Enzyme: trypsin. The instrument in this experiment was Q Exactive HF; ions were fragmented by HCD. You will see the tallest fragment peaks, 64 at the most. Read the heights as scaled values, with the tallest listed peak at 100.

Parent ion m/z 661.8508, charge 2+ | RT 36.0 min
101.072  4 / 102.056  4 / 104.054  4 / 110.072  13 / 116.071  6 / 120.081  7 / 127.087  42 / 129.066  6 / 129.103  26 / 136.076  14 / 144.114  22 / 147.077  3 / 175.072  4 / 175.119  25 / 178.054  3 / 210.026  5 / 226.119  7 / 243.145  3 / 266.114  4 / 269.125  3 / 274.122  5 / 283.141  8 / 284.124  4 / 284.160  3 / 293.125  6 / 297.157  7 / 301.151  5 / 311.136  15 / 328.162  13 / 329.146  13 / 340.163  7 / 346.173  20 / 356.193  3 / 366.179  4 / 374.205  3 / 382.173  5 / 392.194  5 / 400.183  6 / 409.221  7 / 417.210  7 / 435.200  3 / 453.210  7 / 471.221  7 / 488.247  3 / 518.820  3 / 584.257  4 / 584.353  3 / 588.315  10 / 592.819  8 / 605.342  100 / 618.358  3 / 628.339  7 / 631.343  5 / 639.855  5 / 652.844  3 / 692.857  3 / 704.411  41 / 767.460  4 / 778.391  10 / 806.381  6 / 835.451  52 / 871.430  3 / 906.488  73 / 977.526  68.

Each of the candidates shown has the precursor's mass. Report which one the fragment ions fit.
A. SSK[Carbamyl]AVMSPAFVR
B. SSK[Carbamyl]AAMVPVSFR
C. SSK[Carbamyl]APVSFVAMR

Select B (SSK[Carbamyl]AAMVPVSFR). Ion types: b and y; matched: 6 for A, 11 for B and 6 for C.

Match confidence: 0.90
Peak identities:
* 175.119 = y1
* 409.221 = y3
* 605.342 = y5
* 704.411 = y6
* 835.451 = y7
* 906.488 = y8
* 977.526 = y9
* 175.072 = b2
* 346.173 = b3
* 417.210 = b4
* 488.247 = b5
* 392.194 = y3-NH3
* 588.315 = y5-NH3
* 328.162 = b3-H2O
* 329.146 = b3-NH3
* 400.183 = b4-NH3
* 471.221 = b5-NH3
* 147.077 = a2
* 652.844 = precursor-H2O++
* 243.145 = int. K[Carbamyl]A
* 274.122 = int. AAM
* 284.160 = int. PVS
* 104.054 = Imm-M
* 120.081 = Imm-F